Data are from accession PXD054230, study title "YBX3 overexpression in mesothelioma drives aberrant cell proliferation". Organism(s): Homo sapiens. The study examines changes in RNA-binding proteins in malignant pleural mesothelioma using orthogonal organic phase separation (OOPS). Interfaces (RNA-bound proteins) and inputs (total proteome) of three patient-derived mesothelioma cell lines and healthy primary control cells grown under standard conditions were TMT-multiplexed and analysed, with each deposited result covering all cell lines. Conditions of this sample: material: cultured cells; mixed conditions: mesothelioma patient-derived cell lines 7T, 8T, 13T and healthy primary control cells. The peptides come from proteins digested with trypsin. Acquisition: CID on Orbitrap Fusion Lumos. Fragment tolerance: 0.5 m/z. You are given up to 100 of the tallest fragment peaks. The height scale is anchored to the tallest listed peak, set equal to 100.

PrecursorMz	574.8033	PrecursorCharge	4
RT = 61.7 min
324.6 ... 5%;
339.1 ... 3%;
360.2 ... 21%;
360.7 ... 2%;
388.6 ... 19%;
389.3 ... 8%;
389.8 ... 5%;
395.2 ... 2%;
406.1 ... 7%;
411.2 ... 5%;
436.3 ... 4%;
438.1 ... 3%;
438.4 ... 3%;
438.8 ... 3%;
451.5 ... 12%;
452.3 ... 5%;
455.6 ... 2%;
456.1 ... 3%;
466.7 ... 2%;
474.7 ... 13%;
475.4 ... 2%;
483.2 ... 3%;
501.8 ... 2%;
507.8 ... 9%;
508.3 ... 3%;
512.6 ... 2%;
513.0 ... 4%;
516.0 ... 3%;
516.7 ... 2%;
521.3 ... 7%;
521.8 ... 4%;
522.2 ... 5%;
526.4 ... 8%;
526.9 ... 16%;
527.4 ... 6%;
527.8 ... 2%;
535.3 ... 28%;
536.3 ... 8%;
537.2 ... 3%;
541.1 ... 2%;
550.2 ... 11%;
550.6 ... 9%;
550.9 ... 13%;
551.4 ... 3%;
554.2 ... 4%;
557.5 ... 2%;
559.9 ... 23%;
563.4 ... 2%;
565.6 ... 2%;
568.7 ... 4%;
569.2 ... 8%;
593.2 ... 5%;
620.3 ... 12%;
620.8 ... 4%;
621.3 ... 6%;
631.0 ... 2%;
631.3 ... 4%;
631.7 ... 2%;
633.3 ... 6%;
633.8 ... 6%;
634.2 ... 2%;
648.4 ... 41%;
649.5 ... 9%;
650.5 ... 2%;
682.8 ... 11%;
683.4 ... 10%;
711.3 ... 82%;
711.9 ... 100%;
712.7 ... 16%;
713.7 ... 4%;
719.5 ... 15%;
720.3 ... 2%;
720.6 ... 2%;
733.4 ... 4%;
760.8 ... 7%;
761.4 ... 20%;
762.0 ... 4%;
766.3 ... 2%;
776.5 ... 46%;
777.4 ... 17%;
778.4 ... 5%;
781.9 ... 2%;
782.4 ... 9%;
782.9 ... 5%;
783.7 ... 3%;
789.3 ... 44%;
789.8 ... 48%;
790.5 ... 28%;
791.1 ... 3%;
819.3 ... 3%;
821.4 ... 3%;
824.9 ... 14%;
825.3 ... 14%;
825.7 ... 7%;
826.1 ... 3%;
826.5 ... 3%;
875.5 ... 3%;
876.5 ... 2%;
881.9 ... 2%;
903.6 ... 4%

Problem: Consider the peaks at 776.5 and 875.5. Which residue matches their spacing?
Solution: That is a gap of 99.0, so it matches valine (V) (residue mass 99.1).

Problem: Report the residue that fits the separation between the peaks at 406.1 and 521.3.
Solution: A residue mass of 115.0, that of aspartate (D), matches the observed gap of 115.2.

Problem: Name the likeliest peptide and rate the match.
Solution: [TMTpro]-MVLAGVGVEHEHLVDC[Carbamidomethyl]AR (confident)

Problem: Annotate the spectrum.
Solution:
406.1 y3+
436.3 b1+
474.7 y12+++
521.3 y4+
526.9 y14+++
535.3 b2+
536.3 b2+ isotope
550.6 y15+++
559.9 y9-H2O++ or b13+++
620.3 y5+
648.4 b3+
682.8 y11++
711.3 y12++
719.5 b4+
720.3 b4+ isotope
733.4 y6+
761.4 y13++
776.5 b5+
777.4 b5+ isotope
782.4 b12++
789.8 y14++
825.3 y15++
875.5 b6+

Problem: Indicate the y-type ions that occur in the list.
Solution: y3, y4, y5, y6, y11, y12, y13, y14 and y15.

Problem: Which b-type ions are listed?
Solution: b1, b2, b3, b4, b5, b6 and b12.

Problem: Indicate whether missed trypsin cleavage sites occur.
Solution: The peptide contains none.

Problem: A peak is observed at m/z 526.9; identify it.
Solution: For m/z 526.9, the assignment is y14+++: the last 14 residues (GVGVEHEHLVDCAR), charge 3+.